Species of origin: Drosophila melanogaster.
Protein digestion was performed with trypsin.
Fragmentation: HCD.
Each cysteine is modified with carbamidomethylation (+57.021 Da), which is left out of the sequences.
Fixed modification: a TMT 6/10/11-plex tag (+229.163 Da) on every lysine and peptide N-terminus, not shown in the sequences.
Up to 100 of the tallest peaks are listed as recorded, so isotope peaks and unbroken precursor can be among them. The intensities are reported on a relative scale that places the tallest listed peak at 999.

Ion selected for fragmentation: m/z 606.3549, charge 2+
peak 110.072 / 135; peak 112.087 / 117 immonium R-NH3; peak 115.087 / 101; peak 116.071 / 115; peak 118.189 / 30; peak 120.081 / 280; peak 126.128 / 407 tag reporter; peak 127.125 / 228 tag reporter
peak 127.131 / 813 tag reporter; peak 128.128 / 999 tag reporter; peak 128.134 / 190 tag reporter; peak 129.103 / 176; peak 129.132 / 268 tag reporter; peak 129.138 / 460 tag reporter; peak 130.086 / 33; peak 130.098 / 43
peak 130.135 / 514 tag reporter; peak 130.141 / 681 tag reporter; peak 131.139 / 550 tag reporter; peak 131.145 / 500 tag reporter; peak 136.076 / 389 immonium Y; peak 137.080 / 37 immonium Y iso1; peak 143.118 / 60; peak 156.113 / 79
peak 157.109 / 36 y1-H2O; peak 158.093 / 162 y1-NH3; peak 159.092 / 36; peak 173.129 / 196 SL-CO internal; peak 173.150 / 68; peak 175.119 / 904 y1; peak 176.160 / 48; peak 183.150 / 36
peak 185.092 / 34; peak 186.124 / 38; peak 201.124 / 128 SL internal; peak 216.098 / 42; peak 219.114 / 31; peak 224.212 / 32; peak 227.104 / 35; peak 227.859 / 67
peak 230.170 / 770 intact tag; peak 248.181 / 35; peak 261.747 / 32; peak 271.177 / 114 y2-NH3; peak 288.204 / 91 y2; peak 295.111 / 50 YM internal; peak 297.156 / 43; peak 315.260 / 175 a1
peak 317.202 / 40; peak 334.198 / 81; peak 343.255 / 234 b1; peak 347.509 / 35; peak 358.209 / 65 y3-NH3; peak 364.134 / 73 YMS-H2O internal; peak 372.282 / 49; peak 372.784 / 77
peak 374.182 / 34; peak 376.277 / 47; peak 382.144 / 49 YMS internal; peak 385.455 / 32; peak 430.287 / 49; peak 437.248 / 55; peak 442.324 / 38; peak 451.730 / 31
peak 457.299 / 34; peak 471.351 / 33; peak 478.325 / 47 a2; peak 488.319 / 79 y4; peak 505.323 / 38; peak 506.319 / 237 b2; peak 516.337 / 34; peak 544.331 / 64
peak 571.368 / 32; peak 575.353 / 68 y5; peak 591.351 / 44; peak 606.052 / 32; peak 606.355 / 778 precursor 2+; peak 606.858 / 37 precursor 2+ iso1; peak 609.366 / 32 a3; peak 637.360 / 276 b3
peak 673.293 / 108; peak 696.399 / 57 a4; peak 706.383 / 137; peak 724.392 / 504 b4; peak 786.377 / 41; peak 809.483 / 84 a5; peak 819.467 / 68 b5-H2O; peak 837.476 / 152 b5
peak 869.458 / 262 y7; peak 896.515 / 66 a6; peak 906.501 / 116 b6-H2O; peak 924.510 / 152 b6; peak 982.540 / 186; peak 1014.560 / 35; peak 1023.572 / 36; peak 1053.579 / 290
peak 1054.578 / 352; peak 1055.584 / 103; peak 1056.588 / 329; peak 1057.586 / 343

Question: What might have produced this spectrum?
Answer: LYMSLSLR (almost certain)

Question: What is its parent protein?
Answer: Extended synaptotagmin-like protein 2, isoform C (Esyt2, A0A0B4K6F9), residues 609 to 616 (not unique: other genes encoding it, 1).

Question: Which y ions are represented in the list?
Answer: y1, y2, y4, y5 and y7.

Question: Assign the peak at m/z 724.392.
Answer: Ion b4 is the peak at m/z 724.392: the first 4 residues (LYMS), charge 1+.

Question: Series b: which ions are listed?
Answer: b1, b2, b3, b4, b5 and b6.